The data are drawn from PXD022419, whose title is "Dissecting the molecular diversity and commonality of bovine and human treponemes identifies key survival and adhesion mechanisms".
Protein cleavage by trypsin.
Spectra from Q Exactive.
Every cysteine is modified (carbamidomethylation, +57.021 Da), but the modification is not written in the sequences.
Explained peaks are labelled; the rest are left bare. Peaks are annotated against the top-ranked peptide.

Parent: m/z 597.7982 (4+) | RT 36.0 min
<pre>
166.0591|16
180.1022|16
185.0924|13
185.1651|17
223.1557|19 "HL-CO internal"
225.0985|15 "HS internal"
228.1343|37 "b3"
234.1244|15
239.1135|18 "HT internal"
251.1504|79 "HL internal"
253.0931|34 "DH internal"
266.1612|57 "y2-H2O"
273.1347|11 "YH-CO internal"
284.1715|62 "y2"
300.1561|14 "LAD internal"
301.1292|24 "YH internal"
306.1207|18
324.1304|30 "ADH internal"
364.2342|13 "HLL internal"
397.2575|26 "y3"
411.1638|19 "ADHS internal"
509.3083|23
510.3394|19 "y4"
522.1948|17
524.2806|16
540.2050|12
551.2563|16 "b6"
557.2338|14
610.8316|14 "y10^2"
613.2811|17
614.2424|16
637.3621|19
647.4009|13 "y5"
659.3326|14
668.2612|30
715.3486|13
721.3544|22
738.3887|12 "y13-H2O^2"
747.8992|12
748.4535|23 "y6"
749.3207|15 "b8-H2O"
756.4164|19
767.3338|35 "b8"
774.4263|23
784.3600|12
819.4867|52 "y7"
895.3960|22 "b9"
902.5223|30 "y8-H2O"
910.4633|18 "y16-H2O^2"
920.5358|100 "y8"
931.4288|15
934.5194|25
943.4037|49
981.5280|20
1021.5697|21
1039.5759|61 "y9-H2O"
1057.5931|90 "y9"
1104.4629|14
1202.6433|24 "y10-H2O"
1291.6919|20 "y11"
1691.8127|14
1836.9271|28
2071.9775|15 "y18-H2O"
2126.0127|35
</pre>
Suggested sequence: GGLADHSEQTTAYHTATHLLHK
ID confidence: 0.99
Chemical formula: C103H158N32O34 | Explained intensity: 64% | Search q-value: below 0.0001 | Stretches of unproven order: G1-L3, A4-H6, S7-E8, H21-K22